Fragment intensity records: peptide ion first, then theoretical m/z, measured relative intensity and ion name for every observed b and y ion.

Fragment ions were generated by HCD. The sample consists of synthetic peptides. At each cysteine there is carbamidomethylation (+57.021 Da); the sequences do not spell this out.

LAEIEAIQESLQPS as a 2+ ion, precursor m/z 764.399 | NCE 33
```text
106.050 ... 2 "y1"
185.128 ... 8 "b2"
203.103 ... 100 "y2"
314.171 ... 17 "b3"
331.161 ... 2 "y3"
427.255 ... 6 "b4"
556.298 ... 6 "b5"
627.335 ... 22 "b6"
740.419 ... 8 "b7"
868.477 ... 3 "b8"
997.520 ... 3 "b9"
1084.552 ... 1 "b10"
```

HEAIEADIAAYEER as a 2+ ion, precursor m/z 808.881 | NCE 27
```text
175.119 ... 7 "y1"
267.109 ... 100 "b2"
304.162 ... 13 "y2"
338.146 ... 37 "b3"
433.204 ... 4 "y3"
451.230 ... 31 "b4"
580.273 ... 20 "b5"
596.267 ... 6 "y4"
651.310 ... 9 "b6"
667.305 ... 11 "y5"
738.342 ... 20 "y6"
766.337 ... 16 "b7"
851.426 ... 22 "y7"
879.421 ... 9 "b8"
950.458 ... 6 "b9"
966.453 ... 16 "y8"
1021.495 ... 4 "b10"
1037.490 ... 33 "y9"
1166.532 ... 49 "y10"
1184.558 ... 3 "b11"
1279.616 ... 28 "y11"
1313.601 ... 3 "b12"
1350.654 ... 79 "y12"
1442.643 ... 1 "b13"
1479.696 ... 22 "y13"
```

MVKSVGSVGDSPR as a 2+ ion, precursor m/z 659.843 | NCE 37
```text
175.119 ... 6 "y1"
231.116 ... 7 "b2"
272.172 ... 7 "y2"
359.204 ... 46 "y3"
446.243 ... 13 "b4"
474.231 ... 2 "y4"
531.252 ... 12 "y5"
544.788 ... 26 "y11^2"
594.323 ... 2 "y12^2"
630.321 ... 7 "y6"
717.353 ... 14 "y7"
774.374 ... 72 "y8"
873.442 ... 43 "y9"
960.482 ... 100 "b10"
1088.569 ... 28 "y11"
1187.638 ... 2 "y12"
```

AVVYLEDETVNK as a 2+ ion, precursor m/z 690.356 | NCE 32
```text
147.113 ... 5 "y1"
171.113 ... 100 "b2"
261.156 ... 30 "y2"
270.181 ... 56 "b3"
360.224 ... 12 "y3"
433.245 ... 9 "b4"
461.272 ... 18 "y4"
474.238 ... 2 "y8^2"
546.329 ... 2 "b5"
555.769 ... 2 "y9^2"
590.314 ... 14 "y5"
705.341 ... 22 "y6"
834.384 ... 42 "y7"
947.468 ... 48 "y8"
1110.531 ... 46 "y9"
1209.600 ... 17 "y10"
```

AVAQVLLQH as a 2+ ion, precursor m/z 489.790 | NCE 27
```text
156.077 ... 78 "y1"
171.113 ... 58 "b2"
242.150 ... 17 "b3"
284.135 ... 15 "y2"
369.219 ... 9 "y6^2"
370.208 ... 10 "b4"
397.219 ... 31 "y3"
404.737 ... 17 "y7^2"
469.277 ... 7 "b5"
510.303 ... 51 "y4"
582.361 ... 5 "b6"
609.372 ... 67 "y5"
737.430 ... 20 "y6"
808.468 ... 100 "y7"
823.504 ... 4 "b8"
```

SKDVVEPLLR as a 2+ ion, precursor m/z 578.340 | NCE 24
```text
175.119 ... 4 "y1"
216.134 ... 49 "b2"
331.161 ... 22 "b3"
430.230 ... 34 "b4"
498.340 ... 31 "y4"
529.298 ... 23 "b5"
534.824 ... 9 "y9^2"
627.382 ... 43 "y5"
658.341 ... 13 "b6"
726.451 ... 72 "y6"
825.519 ... 30 "y7"
868.477 ... 1 "b8"
940.546 ... 100 "y8"
981.562 ... 2 "b9"
```

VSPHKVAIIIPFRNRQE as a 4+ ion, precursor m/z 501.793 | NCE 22
```text
148.060 ... 3 "y1"
187.108 ... 19 "b2"
324.695 ... 2 "b6^2"
360.214 ... 2 "b7^2"
416.756 ... 4 "b8^2"
473.298 ... 2 "b9^2"
473.746 ... 8 "y7^2"
528.651 ... 1 "y13^3"
530.288 ... 5 "y8^2"
549.314 ... 1 "b5"
574.337 ... 10 "y14^3"
586.830 ... 12 "y9^2"
606.688 ... 100 "y15^3"
635.699 ... 22 "y16^3"
643.372 ... 6 "y10^2"
678.891 ... 7 "y11^2"
728.425 ... 3 "y12^2"
792.473 ... 3 "y13^2"
```

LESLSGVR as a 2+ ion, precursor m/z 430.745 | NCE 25
```text
175.119 ... 2 "y1"
243.134 ... 34 "b2"
330.166 ... 5 "b3"
331.209 ... 5 "y3"
418.241 ... 18 "y4"
531.325 ... 9 "y5"
618.357 ... 100 "y6"
747.400 ... 18 "y7"
```

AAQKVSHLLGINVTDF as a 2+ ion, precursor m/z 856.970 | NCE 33
```text
143.081 ... 17 "b2"
166.086 ... 29 "y1"
271.140 ... 19 "b3"
281.113 ... 30 "y2"
382.161 ... 19 "y3"
399.235 ... 6 "b4"
418.243 ... 23 "b8^2"
474.785 ... 13 "b9^2"
498.303 ... 26 "b5"
503.296 ... 51 "b10^2"
559.838 ... 19 "b11^2"
585.336 ... 9 "b6"
616.859 ... 100 "b12^2"
666.393 ... 27 "b13^2"
716.917 ... 5 "b14^2"
722.394 ... 22 "b7"
774.431 ... 7 "b15^2"
835.478 ... 48 "b8"
878.462 ... 4 "y8"
948.562 ... 47 "b9"
1005.584 ... 31 "b10"
1118.668 ... 43 "b11"
1232.711 ... 24 "b12"
1314.705 ... 5 "y12"
1331.779 ... 10 "b13"
```